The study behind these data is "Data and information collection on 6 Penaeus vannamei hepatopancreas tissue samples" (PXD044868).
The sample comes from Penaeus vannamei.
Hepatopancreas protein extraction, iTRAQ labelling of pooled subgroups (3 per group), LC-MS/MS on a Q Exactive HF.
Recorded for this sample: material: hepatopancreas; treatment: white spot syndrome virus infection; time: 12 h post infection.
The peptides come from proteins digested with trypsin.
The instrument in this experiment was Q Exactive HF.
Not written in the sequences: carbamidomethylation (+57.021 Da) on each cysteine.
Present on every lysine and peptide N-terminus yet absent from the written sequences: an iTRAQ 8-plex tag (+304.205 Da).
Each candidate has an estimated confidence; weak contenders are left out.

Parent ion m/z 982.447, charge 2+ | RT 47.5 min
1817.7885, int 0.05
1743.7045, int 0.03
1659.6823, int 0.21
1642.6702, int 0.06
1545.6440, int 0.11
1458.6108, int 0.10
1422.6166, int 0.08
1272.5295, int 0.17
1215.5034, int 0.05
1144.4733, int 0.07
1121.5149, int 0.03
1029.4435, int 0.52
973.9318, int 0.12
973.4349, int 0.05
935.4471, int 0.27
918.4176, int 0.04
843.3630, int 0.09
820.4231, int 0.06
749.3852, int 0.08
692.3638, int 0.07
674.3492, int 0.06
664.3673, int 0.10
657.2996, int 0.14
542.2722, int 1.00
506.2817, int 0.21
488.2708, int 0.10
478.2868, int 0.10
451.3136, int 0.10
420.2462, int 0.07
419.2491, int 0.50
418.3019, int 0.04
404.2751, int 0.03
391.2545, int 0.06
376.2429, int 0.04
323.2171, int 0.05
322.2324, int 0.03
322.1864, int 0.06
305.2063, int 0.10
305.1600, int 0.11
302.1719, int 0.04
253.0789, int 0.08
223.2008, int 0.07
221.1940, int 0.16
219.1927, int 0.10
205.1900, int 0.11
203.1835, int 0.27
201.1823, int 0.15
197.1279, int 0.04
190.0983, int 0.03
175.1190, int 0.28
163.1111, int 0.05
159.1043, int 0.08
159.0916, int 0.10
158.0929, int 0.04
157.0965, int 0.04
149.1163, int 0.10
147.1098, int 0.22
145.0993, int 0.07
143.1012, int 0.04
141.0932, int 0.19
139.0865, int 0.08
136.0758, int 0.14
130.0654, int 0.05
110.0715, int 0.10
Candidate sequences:
#1 NSWGADWGEDGYFR (0.99)
Intensity explained: 63%
Cleavages seen: 11 of 13
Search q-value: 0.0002
From protein: Dipeptidyl peptidase 1 (C7M84_019188, A0A423SFG7)
Precursor neutral mass: 1962.879 Da
Fragment assignments:
136.08	immonium Y
158.09	y1-NH3
159.09	immonium W
175.12	y1
305.16	y2-NH3
322.19	y2
391.25	a1
419.25	b1
478.29	a2
488.27	b2-H2O
506.28	b2
542.27	y4
657.30	y5
664.37	a3
674.35	b3-H2O
692.36	b3
749.39	b4
820.42	b5
843.36	y7
918.42	b6-NH3
935.45	b6
973.43	precursor-H2O^2
973.93	precursor-NH3^2
1029.44	y8
1121.51	b7
1144.47	y9
1215.50	y10
1272.53	y11
1422.62	b10
1458.61	y12
1545.64	y13